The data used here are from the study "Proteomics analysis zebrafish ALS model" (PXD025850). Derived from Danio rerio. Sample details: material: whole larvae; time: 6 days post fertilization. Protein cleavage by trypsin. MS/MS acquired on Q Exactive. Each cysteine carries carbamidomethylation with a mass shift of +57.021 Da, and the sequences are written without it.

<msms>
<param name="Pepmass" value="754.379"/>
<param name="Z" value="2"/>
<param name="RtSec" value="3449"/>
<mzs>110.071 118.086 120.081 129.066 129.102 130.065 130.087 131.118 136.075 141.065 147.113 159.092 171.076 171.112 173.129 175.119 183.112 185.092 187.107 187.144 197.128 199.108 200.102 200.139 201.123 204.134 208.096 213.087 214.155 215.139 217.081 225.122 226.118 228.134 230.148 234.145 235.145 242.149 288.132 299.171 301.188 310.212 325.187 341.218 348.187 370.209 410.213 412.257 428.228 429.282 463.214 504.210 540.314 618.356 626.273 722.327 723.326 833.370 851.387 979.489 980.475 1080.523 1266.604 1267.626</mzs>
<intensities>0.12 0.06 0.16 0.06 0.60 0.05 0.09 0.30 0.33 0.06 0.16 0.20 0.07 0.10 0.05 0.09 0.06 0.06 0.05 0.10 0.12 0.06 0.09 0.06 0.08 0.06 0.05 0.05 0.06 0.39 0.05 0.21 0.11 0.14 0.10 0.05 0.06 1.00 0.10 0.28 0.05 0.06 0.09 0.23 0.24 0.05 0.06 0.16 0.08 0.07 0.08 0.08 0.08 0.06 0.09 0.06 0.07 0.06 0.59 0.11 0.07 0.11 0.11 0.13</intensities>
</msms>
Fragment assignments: 129.102 = y1-H2O+, 130.087 = y1-NH3+, 136.075 = Y immonium, 147.113 = y1+, 159.092 = W immonium, 214.155 = a2+, 225.122 = b2-NH3+, 226.118 = internal PQ, 230.148 = internal TK, 234.145 = y2+, 242.149 = b2+, 288.132 = internal WT, 348.187 = y4+, 410.213 = b3-H2O+, 428.228 = b3+, 463.214 = y5+, 504.210 = internal PQYD, 626.273 = y6+, 833.370 = y8-H2O+, 851.387 = y8+, 979.489 = y9+, 1080.523 = y10+, 1266.604 = y11+
Putative peptide: IQWTKPQYDGGSK
Confidence: 0.99
Alternative assignments: -
Modifications: none | Molecular formula: C68H102N18O21 | Bonds covered: 9 of 12 | From protein: Titin isoform X1 (ttn.1, A0AC58GHJ4) | Taxon: Danio rerio | Measured neutral mass: 1506.743 Da | Order taken from the database: I1-Q2, P6-Q7